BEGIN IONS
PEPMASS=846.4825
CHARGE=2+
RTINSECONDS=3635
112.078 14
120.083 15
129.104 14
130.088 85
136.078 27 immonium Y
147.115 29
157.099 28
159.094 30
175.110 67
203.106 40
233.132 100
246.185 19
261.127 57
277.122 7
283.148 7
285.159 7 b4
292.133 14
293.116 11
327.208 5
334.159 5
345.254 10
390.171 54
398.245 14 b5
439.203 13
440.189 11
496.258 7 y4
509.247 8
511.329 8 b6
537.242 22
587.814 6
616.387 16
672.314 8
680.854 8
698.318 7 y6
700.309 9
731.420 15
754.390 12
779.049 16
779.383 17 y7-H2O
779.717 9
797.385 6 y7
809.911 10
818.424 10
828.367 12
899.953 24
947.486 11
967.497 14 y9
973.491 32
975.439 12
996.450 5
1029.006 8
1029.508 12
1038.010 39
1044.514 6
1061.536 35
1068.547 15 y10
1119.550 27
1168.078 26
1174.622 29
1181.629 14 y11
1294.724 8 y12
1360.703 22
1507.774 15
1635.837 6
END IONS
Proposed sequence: AAAALILTGLVSDGYTR
Conf.: 0.90
Mods: none
Theoretical neutral mass: 1690.9254 Da
Mass error: +14.8 ppm
Share of listed intensity explained: 12%
Bonds covered: 8 of 16
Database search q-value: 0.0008
Species: Brochothrix thermosphacta
Neutral mass: 1690.950 Da
Probably mixed in: TTPYEFYQFWLNTDDRDVVK, charge 3, m/z 846.42; its peaks: 147.115 = y1, 203.106 = b2, 246.185 = y2, 345.254 = y3, 616.387 = y5, 947.486 = y8, 1061.536 = y9, 1174.622 = y10, 1360.703 = y11, 1507.774 = y12, 1635.837 = y13

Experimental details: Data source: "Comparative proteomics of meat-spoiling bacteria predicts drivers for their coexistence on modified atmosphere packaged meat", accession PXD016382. Recorded for this sample: material: bacterial cells; medium: meat simulation medium; time: exponential growth phase. The protease here was trypsin. How were the spectra acquired? On Q Exactive HF-X, using HCD.